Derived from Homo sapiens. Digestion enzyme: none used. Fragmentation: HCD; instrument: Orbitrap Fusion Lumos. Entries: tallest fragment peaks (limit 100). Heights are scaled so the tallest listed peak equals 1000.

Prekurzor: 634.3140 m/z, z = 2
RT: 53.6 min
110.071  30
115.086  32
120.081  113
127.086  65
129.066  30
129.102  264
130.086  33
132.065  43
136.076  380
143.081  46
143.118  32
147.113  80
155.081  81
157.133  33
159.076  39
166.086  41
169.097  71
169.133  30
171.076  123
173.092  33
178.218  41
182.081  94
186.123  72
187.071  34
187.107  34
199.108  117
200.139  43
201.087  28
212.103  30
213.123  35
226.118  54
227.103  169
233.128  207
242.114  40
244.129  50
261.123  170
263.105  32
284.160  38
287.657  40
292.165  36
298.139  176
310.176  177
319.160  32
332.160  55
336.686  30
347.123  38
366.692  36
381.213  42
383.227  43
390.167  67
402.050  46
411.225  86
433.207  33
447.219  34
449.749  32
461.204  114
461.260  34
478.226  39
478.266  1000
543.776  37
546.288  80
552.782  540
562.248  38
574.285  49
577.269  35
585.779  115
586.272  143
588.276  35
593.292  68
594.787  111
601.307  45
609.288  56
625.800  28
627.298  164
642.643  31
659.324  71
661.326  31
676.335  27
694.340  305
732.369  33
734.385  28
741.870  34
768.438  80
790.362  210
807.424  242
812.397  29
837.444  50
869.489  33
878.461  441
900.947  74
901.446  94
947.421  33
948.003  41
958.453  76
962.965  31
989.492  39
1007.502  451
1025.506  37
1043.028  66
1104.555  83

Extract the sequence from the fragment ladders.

The precursor, m/z 634.3140 with charge state 2+, has neutral mass 1266.613 Da.

Here is the y series, read from the C-terminus and starting from water plus a proton (19.018):
y1 147.113: +128.095 = K
y2 310.176: +163.063 = Y
y3 381.213: +71.037 = A
y4 478.266: +97.053 = P
y5 593.292: +115.026 = D
y6 694.340: +101.048 = T
y7 807.424: +113.084 = L/I
y8 878.461: +71.037 = A
y9 1007.502: +129.041 = E
y10 1104.555: +97.053 = P
Whole peptide (MH+) minus the last y ion: 163.07 = Y

The b series is read from the N-terminus and starts from a proton (1.007):
b2 261.123: +260.116 = a mass that would fit L/I + M(+15.99), or P + Y
b3 390.167: +129.044 = E
b4 461.204: +71.037 = A
b5 574.285: +113.081 = L/I
b7 790.362: +216.077 = a mass that would fit C + L/I, or D + T, or E + S
b9 958.453: +168.091 = a mass that would fit A + P
Interval from the last b ion to the full peptide (MH+ less H2O): 291.16 = a mass that would fit K + Y

Matched to YPEAITDPAYK, 1266.613 Da calc. Note that the steps do not separate L from I.

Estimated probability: 0.99
Fragment assignments: 129.102 y1-H2O | 130.086 y1-NH3 | 136.076 immonium Y | 147.113 y1 | 169.097 int(PA) | 173.092 int(EA-CO) | 199.108 int(PE-CO) | 201.087 int(EA) | 227.103 int(PE) | 233.128 a2 | 261.123 b2 | 292.165 y2-H2O | 298.139 int(PEA) | 310.176 y2 | 332.160 int(PAY) | 381.213 y3 | 390.167 b3 | 411.225 int(PEAI) | 433.207 a4 | 461.204 b4 | 478.266 y4 | 543.776 y10-H2O(2+) | 546.288 a5 | 552.782 y10(2+) | 574.285 b5 | 593.292 y5 | 625.800 prec-NH3(2+) | 627.298 int(PEAITD) | 676.335 y6-H2O | 694.340 y6 | 790.362 b7 | 807.424 y7 | 878.461 y8 | 958.453 b9 | 989.492 y9-H2O | 1007.502 y9 | 1104.555 y10